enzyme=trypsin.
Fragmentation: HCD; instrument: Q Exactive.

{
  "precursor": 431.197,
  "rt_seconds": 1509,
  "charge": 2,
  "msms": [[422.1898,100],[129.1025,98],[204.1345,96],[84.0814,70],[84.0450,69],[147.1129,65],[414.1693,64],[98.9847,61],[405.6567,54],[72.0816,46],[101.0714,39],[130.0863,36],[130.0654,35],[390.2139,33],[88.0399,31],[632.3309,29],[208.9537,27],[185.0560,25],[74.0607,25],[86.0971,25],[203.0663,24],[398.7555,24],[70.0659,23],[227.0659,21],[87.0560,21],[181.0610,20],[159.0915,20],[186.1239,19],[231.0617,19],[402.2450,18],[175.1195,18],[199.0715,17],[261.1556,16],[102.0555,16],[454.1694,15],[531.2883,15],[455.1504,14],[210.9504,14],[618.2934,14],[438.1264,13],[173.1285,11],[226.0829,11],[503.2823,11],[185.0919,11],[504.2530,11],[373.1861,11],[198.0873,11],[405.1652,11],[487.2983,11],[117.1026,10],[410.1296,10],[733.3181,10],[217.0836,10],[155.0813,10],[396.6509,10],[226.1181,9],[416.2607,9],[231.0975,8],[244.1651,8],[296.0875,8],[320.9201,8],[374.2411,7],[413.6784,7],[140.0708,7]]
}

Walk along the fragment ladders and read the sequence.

The 2+ precursor ion, m/z 431.197, has neutral mass 860.379 Da.

y ions in order from the C-terminus, measured from water plus a proton (19.018):
y1 147.1129: +128.0951 = K
y2 204.1345: +57.0216 = G
y3 390.2139: +186.0794 = W
y4 504.2530: +114.0391 = N
y5 618.2934: +114.0404 = N
y6 733.3181: +115.0247 = D
What is left from the last y ion to MH+: 128.07 = Q

Matched to QDNNWGK, 860.378 Da calc.

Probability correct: 99%
Labelled peaks: 147.11 is y1 +K | 204.13 is y2 +G | 390.21 is y3 +W | 504.25 is y4 +N | 618.29 is y5 +N | 733.32 is y6 +D | 129.10 is y1-H2O | 130.09 is y1-NH3 | 186.12 is y2-H2O | 373.19 is y3-NH3 | 226.08 is b2-H2O | 227.07 is b2-NH3 | 454.17 is b4-H2O | 455.15 is b4-NH3 | 101.07 is a1 | 422.19 is precursor-H2O++ | 84.05 is immonium Q-NH3 | 84.08 is immonium K-NH3 | 87.06 is immonium N | 88.04 is immonium D | 159.09 is immonium W